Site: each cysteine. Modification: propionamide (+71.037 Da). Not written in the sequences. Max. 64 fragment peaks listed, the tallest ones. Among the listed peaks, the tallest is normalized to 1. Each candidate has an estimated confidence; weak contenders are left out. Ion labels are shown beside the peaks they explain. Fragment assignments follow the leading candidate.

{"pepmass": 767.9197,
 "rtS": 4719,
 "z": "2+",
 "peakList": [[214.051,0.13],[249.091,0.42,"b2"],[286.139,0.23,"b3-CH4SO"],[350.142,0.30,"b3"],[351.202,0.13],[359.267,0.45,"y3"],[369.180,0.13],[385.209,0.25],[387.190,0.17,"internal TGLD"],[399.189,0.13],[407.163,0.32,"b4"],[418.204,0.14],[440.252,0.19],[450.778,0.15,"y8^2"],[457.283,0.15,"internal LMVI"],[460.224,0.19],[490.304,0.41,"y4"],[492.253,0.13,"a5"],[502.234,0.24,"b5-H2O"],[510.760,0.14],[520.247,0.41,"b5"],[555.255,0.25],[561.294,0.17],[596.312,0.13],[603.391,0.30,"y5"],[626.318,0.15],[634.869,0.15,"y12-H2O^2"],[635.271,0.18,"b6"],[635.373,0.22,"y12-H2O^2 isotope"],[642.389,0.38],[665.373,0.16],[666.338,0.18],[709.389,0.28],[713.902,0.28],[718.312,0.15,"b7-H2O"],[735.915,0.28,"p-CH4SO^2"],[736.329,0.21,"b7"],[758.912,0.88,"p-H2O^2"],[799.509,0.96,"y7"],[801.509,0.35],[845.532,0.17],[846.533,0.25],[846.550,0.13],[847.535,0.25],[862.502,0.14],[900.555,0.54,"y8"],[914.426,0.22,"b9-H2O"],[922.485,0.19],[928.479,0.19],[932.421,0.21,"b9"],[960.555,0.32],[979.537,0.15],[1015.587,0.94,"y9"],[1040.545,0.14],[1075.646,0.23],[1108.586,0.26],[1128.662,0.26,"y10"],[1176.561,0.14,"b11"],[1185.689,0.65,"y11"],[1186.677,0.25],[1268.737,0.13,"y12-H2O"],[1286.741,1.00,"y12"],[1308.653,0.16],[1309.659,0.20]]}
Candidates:
#1 TM[Oxidation]TGLDTPVLMVIK (0.99)
Modified residues: oxidation on M2; Calculated monoisotopic mass: 1533.8146 Da; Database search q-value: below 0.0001; Source protein: Oxidation resistance protein 1 (OXR1, Q8N573); Position in protein: 755-768

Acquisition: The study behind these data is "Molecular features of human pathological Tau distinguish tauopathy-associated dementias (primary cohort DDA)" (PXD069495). Species sampled: Homo sapiens. Experimental condition: material: cerebral cortex; clinical group: chronic traumatic encephalopathy; extract: sarkosyl-insoluble fraction. Cleavage enzyme: trypsin. Acquired on timsTOF Pro.